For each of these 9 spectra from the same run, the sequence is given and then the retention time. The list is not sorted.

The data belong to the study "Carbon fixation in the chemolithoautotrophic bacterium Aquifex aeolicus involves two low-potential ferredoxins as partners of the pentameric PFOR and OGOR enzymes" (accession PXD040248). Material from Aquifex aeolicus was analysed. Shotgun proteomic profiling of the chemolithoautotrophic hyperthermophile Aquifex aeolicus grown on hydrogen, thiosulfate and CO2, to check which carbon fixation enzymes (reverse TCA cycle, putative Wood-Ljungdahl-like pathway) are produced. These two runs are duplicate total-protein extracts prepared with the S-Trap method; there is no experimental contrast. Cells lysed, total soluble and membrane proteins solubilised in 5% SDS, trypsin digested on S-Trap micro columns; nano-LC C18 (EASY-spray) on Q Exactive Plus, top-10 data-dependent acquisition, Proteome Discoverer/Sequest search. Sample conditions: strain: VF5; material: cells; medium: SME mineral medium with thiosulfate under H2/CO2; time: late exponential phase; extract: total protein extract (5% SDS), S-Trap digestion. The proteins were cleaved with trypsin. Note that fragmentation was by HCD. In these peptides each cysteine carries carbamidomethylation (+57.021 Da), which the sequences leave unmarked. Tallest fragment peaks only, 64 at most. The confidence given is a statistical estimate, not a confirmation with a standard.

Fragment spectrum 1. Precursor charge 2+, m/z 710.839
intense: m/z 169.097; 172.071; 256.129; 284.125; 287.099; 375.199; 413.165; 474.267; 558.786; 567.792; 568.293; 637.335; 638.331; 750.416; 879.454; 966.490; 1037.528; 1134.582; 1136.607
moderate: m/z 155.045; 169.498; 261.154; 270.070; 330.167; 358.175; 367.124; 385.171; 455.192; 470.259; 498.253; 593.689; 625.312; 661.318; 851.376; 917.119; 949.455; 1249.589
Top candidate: GNDPASEIYVNNK, 99%
Labelled peaks:
155.045: b2-NH3
169.097: PA internal
172.071: b2
256.129: PAS internal
261.154: y2
270.070: b3-NH3
284.125: DPA internal
287.099: b3
330.167: SEI internal
358.175: y3-NH3
367.124: b4-NH3
375.199: y3
385.171: PASE internal
455.192: b5
474.267: y4
498.253: PASEI internal
558.786: y10-H2O(2+)
567.792: y10(2+)
568.293: y10(2+) 13C
625.312: y11(2+)
637.335: y5
661.318: PASEIY internal
750.416: y6
879.454: y7
949.455: y8-NH3
966.490: y8
1037.528: y9
1134.582: y10
1249.589: y11
Eluted at 61.0 min

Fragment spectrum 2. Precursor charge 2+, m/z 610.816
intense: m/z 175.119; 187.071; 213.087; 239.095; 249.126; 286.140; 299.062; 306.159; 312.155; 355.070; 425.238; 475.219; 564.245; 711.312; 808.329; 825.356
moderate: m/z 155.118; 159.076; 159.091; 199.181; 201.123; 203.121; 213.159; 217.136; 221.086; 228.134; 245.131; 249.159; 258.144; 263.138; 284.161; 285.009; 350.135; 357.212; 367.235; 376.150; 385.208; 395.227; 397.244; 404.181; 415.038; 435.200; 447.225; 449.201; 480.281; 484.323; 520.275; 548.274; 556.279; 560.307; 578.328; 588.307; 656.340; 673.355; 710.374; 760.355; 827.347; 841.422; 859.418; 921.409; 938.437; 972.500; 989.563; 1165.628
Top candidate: GEVVYPDVIMV, 99%
Labelled peaks:
159.076: a2
187.071: b2
249.126: y2
258.144: a3
286.140: b3
312.155: PDV internal
357.212: a4
376.150: YPD internal
385.208: b4
425.238: PDVI internal
475.219: VYPD internal
520.275: a5
548.274: b5
556.279: PDVIM internal
673.355: y6
760.355: b7
859.418: b8
972.500: b9
Eluted at 136.7 min

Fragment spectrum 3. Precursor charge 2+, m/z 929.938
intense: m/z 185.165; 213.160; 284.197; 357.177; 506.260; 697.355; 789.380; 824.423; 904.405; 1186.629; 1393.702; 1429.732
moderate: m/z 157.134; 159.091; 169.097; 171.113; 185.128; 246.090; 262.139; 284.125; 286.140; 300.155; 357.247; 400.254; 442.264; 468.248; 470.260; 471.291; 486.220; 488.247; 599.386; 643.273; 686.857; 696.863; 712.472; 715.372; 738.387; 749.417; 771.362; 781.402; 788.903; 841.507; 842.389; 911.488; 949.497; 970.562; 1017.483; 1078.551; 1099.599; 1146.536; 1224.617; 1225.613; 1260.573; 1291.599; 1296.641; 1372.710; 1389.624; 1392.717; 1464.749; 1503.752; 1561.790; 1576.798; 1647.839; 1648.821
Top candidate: AIDGIENEIDPGEPFDK, 99%
Labelled peaks:
157.134: a2
185.128: b2
262.139: y2
284.125: PGE internal
286.140: IDG internal
300.155: b3
357.177: b4
442.264: a5
470.260: b5
486.220: IENE internal
488.247: y4-H2O
506.260: y4
643.273: PGEPFD internal
771.362: y7-H2O
789.380: y7
842.389: b8
904.405: y8
1017.483: y9
1146.536: y10
1260.573: y11
1389.624: y12
Eluted at 125.4 min

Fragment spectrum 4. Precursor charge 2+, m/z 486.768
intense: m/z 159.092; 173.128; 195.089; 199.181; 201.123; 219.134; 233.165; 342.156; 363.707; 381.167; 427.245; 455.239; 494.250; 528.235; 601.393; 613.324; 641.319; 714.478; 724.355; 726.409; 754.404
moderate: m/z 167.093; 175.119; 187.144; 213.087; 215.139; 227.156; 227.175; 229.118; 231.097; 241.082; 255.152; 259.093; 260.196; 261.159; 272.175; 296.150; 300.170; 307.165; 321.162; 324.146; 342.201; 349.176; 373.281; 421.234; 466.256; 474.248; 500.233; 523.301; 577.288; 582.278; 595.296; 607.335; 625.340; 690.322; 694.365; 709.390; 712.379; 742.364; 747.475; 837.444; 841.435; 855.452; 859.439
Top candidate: LFGHWITV, 99%
Labelled peaks:
159.092: imm. W
201.123: y2-H2O
219.134: y2
233.165: a2
261.159: b2
300.170: b3-H2O
321.162: b5(2+)
342.156: FGH internal
381.167: GHW internal
427.245: a4
455.239: b4
494.250: GHWI internal
528.235: FGHW internal
613.324: a5
641.319: b5
694.365: y6-H2O
712.379: y6
726.409: a6
754.404: b6
837.444: b7-H2O
841.435: y7-H2O
855.452: b7
859.439: y7
Eluted at 129.1 min

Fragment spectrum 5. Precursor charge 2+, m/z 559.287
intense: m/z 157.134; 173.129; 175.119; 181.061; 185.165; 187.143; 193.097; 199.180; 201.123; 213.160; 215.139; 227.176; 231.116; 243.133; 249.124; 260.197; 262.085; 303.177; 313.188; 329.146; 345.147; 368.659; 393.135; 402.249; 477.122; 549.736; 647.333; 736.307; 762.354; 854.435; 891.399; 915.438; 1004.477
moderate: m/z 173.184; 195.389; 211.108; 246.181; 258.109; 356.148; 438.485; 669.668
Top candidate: ILEN(deam)NMVQR, 98%
Labelled peaks:
175.119: y1
199.180: a2
227.176: b2
303.177: y2
402.249: y3
647.333: y5
762.354: y6
891.399: y7
1004.477: y8
Eluted at 56.5 min

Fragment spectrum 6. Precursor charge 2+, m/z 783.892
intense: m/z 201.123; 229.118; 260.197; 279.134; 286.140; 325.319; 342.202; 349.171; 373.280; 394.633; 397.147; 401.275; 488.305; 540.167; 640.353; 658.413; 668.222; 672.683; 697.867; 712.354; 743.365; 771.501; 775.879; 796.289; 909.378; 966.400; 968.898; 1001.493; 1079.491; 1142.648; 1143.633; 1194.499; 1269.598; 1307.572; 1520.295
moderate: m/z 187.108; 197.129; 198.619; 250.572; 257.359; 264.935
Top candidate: GDN(deam)HDQQLGIDIIK, 98%
Labelled peaks:
201.123: ID-CO internal
229.118: ID internal
260.197: y2
286.140: GID internal
342.202: IDI internal
373.280: y3
488.305: y4
540.167: b5
640.353: y11(2+)
658.413: y6
668.222: b6
697.867: y12(2+)
771.501: y7
796.289: b7
909.378: b8
966.400: b9
1079.491: b10
1142.648: y10
1194.499: b11
1307.572: b12
Eluted at 89.9 min

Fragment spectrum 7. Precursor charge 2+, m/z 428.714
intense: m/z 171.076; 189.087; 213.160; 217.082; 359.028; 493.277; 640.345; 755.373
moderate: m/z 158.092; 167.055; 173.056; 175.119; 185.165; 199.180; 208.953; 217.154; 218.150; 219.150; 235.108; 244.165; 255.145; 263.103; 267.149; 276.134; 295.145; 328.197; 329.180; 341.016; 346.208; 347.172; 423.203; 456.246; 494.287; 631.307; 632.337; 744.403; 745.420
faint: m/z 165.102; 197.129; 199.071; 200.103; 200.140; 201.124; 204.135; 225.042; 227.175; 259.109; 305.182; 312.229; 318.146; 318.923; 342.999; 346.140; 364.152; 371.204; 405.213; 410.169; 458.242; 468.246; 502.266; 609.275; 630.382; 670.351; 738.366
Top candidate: TDFFQAK, 99%
Labelled peaks:
189.087: a2
199.071: b2-H2O
200.140: y2-H2O
201.124: y2-NH3
217.082: b2
218.150: y2
328.197: y3-H2O
329.180: y3-NH3
346.140: b3-H2O
346.208: y3
347.172: FQA internal
364.152: b3
410.169: DFF internal
423.203: FFQ internal
493.277: y4
640.345: y5
755.373: y6
Eluted at 53.6 min

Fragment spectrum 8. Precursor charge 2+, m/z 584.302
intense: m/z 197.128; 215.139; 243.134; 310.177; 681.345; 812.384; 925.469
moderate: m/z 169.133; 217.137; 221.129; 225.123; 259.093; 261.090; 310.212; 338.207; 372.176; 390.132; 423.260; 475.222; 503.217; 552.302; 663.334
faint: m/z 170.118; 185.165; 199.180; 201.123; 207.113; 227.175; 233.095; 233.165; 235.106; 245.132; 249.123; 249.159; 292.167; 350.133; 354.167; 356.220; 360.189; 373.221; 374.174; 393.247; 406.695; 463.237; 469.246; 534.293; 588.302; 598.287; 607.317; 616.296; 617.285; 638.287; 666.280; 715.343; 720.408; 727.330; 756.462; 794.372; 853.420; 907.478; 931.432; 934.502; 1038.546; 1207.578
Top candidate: ELIMEEIYK, 99%
Labelled peaks:
199.180: LI-CO internal
215.139: a2
217.137: IM-CO internal
225.123: b2-H2O
227.175: LI internal
233.095: ME-CO internal
243.134: b2
245.132: IM internal
259.093: EE internal
261.090: ME internal
292.167: y2-H2O
310.177: y2
338.207: b3-H2O
354.167: EEI-H2O internal
356.220: b3
372.176: EEI internal
374.174: IME internal
390.132: MEE internal
406.695: y6(2+)
423.260: y3
463.237: y7(2+)
469.246: b4-H2O
503.217: IMEE internal
534.293: y4-H2O
552.302: y4
588.302: a5
598.287: b5-H2O
616.296: b5
663.334: y5-H2O
681.345: y5
727.330: b6-H2O
794.372: y6-H2O
812.384: y6
925.469: y7
1038.546: y8
Eluted at 111.1 min

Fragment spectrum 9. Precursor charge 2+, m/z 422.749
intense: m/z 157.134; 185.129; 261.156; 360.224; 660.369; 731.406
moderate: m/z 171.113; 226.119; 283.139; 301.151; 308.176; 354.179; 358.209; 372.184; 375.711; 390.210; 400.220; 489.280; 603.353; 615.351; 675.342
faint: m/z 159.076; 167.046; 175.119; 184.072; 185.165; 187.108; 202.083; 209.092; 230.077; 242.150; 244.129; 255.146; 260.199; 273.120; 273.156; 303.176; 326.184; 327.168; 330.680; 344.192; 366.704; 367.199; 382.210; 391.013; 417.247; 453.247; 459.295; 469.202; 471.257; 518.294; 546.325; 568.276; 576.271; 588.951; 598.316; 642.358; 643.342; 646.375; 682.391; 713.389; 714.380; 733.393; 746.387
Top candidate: IAGGSVVNK, 99%
Labelled peaks:
157.134: a2
184.072: GGS-H2O internal
185.129: b2
187.108: SV internal
202.083: GGS internal
242.150: b3
244.129: y2-NH3
261.156: y2
273.120: AGGS internal
301.151: GGSV internal
360.224: y3
400.220: SVVN internal
459.295: y4
546.325: y5
603.353: y6
642.358: y7-H2O
643.342: y7-NH3
660.369: y7
713.389: y8-H2O
714.380: y8-NH3
731.406: y8
Eluted at 16.2 min